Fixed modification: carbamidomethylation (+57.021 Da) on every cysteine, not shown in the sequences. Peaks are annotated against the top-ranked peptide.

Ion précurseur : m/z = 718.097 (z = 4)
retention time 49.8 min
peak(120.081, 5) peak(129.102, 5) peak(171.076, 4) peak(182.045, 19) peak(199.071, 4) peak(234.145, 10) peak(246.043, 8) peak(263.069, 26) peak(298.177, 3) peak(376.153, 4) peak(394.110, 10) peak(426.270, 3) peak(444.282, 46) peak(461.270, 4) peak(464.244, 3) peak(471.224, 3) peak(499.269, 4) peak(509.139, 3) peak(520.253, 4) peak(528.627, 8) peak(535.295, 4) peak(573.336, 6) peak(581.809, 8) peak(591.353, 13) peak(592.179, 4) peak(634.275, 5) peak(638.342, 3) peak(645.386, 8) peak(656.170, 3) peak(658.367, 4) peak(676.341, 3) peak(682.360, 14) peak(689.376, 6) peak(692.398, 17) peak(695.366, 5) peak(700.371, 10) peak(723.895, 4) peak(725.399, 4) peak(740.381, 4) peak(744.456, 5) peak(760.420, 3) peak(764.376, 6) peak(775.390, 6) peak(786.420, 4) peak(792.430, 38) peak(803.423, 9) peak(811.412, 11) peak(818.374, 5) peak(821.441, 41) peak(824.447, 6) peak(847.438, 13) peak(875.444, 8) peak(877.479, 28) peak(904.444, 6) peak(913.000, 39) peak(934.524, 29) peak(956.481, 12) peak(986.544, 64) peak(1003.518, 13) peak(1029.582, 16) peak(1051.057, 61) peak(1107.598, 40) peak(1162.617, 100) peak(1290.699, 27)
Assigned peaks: 234.145: y2+, 444.282: y4+, 591.353: y5+, 692.398: y6+, 821.441: y7+, 934.524: y8+, 1162.617: y10+, 581.809: y10++, 1290.699: y11+, 723.895: y13++, 792.430: y14++, 528.627: y14+++, 877.479: y16++, 913.000: y17++, 986.544: y18++, 1051.057: y19++, 1107.598: y20++, 263.069: b2+, 394.110: b3+, 509.139: b4+, 656.170: b5+, 129.102: y1-H2O+, 426.270: y4-H2O+, 573.336: y5-H2O+, 803.423: y7-H2O+, 199.071: b2-CH4SO+, 298.177: int. PLS, 376.153: int. DM[+15.9949]L, 471.224: int. PMIE, 120.081: Imm-F
Candidate: DM[+15.9949]MDM[+15.9949]LEFAGLHGVKPMIETFPLSK
Posterior probability: 98%
Mods: oxidation on M2 and oxidation on M5
Molecular formula: C127H201N29O38S4
Explained intensity: 74%
Bond coverage: 18 of 24
Observed mass: 2868.359 Da

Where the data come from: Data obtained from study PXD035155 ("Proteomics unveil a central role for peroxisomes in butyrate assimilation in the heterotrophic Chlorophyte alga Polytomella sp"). The sample was prepared from Polytomella sp. SAG 198.80. Sample conditions: strain: SAG 198.80; material: cells; medium: HBP medium with butyrate (1 gC/L); time: exponential growth phase. Digest: trypsin. These spectra were measured on Q Exactive HF.